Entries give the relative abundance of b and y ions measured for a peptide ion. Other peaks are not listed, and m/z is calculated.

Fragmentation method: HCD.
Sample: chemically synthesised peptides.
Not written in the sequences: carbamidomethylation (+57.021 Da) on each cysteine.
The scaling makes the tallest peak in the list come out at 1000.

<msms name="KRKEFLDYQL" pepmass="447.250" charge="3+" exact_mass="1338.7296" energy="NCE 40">
<peaks>
  <ion mass_to_charge="132.102" I="1000" ion="y1"/>
  <ion mass_to_charge="207.153" I="10" ion="b3++"/>
  <ion mass_to_charge="271.674" I="24" ion="b4++"/>
  <ion mass_to_charge="285.203" I="121" ion="b2"/>
  <ion mass_to_charge="345.208" I="157" ion="b5++"/>
  <ion mass_to_charge="401.750" I="321" ion="b6++"/>
  <ion mass_to_charge="413.298" I="72" ion="b3"/>
  <ion mass_to_charge="459.264" I="486" ion="b7++"/>
  <ion mass_to_charge="540.795" I="117" ion="b8++"/>
  <ion mass_to_charge="542.341" I="209" ion="b4"/>
  <ion mass_to_charge="689.409" I="275" ion="b5"/>
  <ion mass_to_charge="802.493" I="248" ion="b6"/>
  <ion mass_to_charge="917.520" I="428" ion="b7"/>
</peaks>
</msms>

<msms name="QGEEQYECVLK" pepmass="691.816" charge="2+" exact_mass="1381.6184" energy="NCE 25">
<peaks>
  <ion mass_to_charge="147.113" I="342" ion="y1"/>
  <ion mass_to_charge="186.087" I="111" ion="b2"/>
  <ion mass_to_charge="260.197" I="345" ion="y2"/>
  <ion mass_to_charge="315.130" I="184" ion="b3"/>
  <ion mass_to_charge="359.265" I="116" ion="y3"/>
  <ion mass_to_charge="406.205" I="12" ion="y6++"/>
  <ion mass_to_charge="444.173" I="171" ion="b4"/>
  <ion mass_to_charge="470.234" I="51" ion="y7++"/>
  <ion mass_to_charge="519.296" I="438" ion="y4"/>
  <ion mass_to_charge="534.755" I="48" ion="y8++"/>
  <ion mass_to_charge="572.231" I="58" ion="b5"/>
  <ion mass_to_charge="599.276" I="21" ion="y9++"/>
  <ion mass_to_charge="627.787" I="13" ion="y10++"/>
  <ion mass_to_charge="648.339" I="561" ion="y5"/>
  <ion mass_to_charge="735.294" I="19" ion="b6"/>
  <ion mass_to_charge="811.402" I="1000" ion="y6"/>
  <ion mass_to_charge="864.337" I="38" ion="b7"/>
  <ion mass_to_charge="939.460" I="389" ion="y7"/>
  <ion mass_to_charge="1024.368" I="18" ion="b8"/>
  <ion mass_to_charge="1068.503" I="273" ion="y8"/>
  <ion mass_to_charge="1123.436" I="38" ion="b9"/>
  <ion mass_to_charge="1197.546" I="126" ion="y9"/>
  <ion mass_to_charge="1236.520" I="41" ion="b10"/>
  <ion mass_to_charge="1254.567" I="133" ion="y10"/>
</peaks>
</msms>

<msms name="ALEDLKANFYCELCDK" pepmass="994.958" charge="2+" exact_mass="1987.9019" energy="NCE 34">
<peaks>
  <ion mass_to_charge="147.113" I="247" ion="y1"/>
  <ion mass_to_charge="185.128" I="909" ion="b2"/>
  <ion mass_to_charge="262.140" I="367" ion="y2"/>
  <ion mass_to_charge="314.171" I="174" ion="b3"/>
  <ion mass_to_charge="422.170" I="1000" ion="y3"/>
  <ion mass_to_charge="429.198" I="920" ion="b4"/>
  <ion mass_to_charge="535.254" I="564" ion="y4"/>
  <ion mass_to_charge="542.282" I="208" ion="b5"/>
  <ion mass_to_charge="664.297" I="238" ion="y5"/>
  <ion mass_to_charge="670.377" I="59" ion="b6"/>
  <ion mass_to_charge="724.321" I="206" ion="y11++"/>
  <ion mass_to_charge="741.414" I="271" ion="b7"/>
  <ion mass_to_charge="780.863" I="74" ion="y12++"/>
  <ion mass_to_charge="824.328" I="474" ion="y6"/>
  <ion mass_to_charge="855.457" I="98" ion="b8"/>
  <ion mass_to_charge="902.898" I="30" ion="y14++"/>
  <ion mass_to_charge="987.391" I="388" ion="y7"/>
  <ion mass_to_charge="1002.525" I="123" ion="b9"/>
  <ion mass_to_charge="1134.459" I="253" ion="y8"/>
  <ion mass_to_charge="1165.589" I="33" ion="b10"/>
  <ion mass_to_charge="1248.502" I="377" ion="y9"/>
  <ion mass_to_charge="1319.539" I="750" ion="y10"/>
  <ion mass_to_charge="1447.634" I="311" ion="y11"/>
  <ion mass_to_charge="1560.719" I="44" ion="y12"/>
  <ion mass_to_charge="1675.745" I="46" ion="y13"/>
</peaks>
</msms>

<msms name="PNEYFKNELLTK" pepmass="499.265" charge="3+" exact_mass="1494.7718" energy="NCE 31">
<peaks>
  <ion mass_to_charge="147.113" I="584" ion="y1"/>
  <ion mass_to_charge="212.103" I="547" ion="b2"/>
  <ion mass_to_charge="248.160" I="817" ion="y2"/>
  <ion mass_to_charge="341.146" I="605" ion="b3"/>
  <ion mass_to_charge="361.245" I="398" ion="y3"/>
  <ion mass_to_charge="423.258" I="191" ion="y7++"/>
  <ion mass_to_charge="447.211" I="82" ion="b7++"/>
  <ion mass_to_charge="474.329" I="346" ion="y4"/>
  <ion mass_to_charge="496.792" I="269" ion="y8++"/>
  <ion mass_to_charge="504.209" I="478" ion="b4"/>
  <ion mass_to_charge="511.733" I="225" ion="b8++"/>
  <ion mass_to_charge="568.275" I="136" ion="b9++"/>
  <ion mass_to_charge="578.324" I="327" ion="y9++"/>
  <ion mass_to_charge="603.371" I="342" ion="y5"/>
  <ion mass_to_charge="642.845" I="325" ion="y10++"/>
  <ion mass_to_charge="651.277" I="238" ion="b5"/>
  <ion mass_to_charge="699.867" I="1000" ion="y11++"/>
  <ion mass_to_charge="717.414" I="979" ion="y6"/>
  <ion mass_to_charge="779.372" I="86" ion="b6"/>
  <ion mass_to_charge="845.509" I="314" ion="y7"/>
  <ion mass_to_charge="992.578" I="266" ion="y8"/>
  <ion mass_to_charge="1022.458" I="56" ion="b8"/>
  <ion mass_to_charge="1135.542" I="86" ion="b9"/>
  <ion mass_to_charge="1155.641" I="170" ion="y9"/>
</peaks>
</msms>

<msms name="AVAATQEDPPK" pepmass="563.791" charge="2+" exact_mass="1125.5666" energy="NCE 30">
<peaks>
  <ion mass_to_charge="147.113" I="702" ion="y1"/>
  <ion mass_to_charge="171.113" I="621" ion="b2"/>
  <ion mass_to_charge="242.150" I="333" ion="b3"/>
  <ion mass_to_charge="244.166" I="155" ion="y2"/>
  <ion mass_to_charge="313.187" I="85" ion="b4"/>
  <ion mass_to_charge="341.218" I="1000" ion="y3"/>
  <ion mass_to_charge="713.346" I="178" ion="y6"/>
  <ion mass_to_charge="814.394" I="437" ion="y7"/>
  <ion mass_to_charge="885.431" I="307" ion="y8"/>
  <ion mass_to_charge="956.468" I="777" ion="y9"/>
</peaks>
</msms>

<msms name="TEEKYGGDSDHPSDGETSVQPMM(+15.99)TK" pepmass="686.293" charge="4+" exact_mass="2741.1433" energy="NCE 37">
<peaks>
  <ion mass_to_charge="147.113" I="66" ion="y1"/>
  <ion mass_to_charge="231.098" I="334" ion="b2"/>
  <ion mass_to_charge="248.160" I="153" ion="y2"/>
  <ion mass_to_charge="312.148" I="149" ion="y5++"/>
  <ion mass_to_charge="360.140" I="157" ion="b3"/>
  <ion mass_to_charge="395.196" I="184" ion="y3"/>
  <ion mass_to_charge="488.235" I="60" ion="b4"/>
  <ion mass_to_charge="526.236" I="149" ion="y4"/>
  <ion mass_to_charge="610.247" I="50" ion="b11++"/>
  <ion mass_to_charge="623.289" I="1000" ion="y5"/>
  <ion mass_to_charge="651.298" I="148" ion="b5"/>
  <ion mass_to_charge="702.289" I="24" ion="b13++"/>
  <ion mass_to_charge="708.320" I="29" ion="b6"/>
  <ion mass_to_charge="751.348" I="68" ion="y6"/>
  <ion mass_to_charge="759.803" I="90" ion="b14++"/>
  <ion mass_to_charge="788.313" I="219" ion="b15++"/>
  <ion mass_to_charge="850.416" I="24" ion="y7"/>
  <ion mass_to_charge="852.835" I="187" ion="b16++"/>
  <ion mass_to_charge="880.368" I="65" ion="b8"/>
  <ion mass_to_charge="903.358" I="34" ion="b17++"/>
  <ion mass_to_charge="946.874" I="36" ion="b18++"/>
  <ion mass_to_charge="989.412" I="39" ion="y18++"/>
  <ion mass_to_charge="1082.427" I="72" ion="b10"/>
  <ion mass_to_charge="1219.486" I="159" ion="b11"/>
</peaks>
</msms>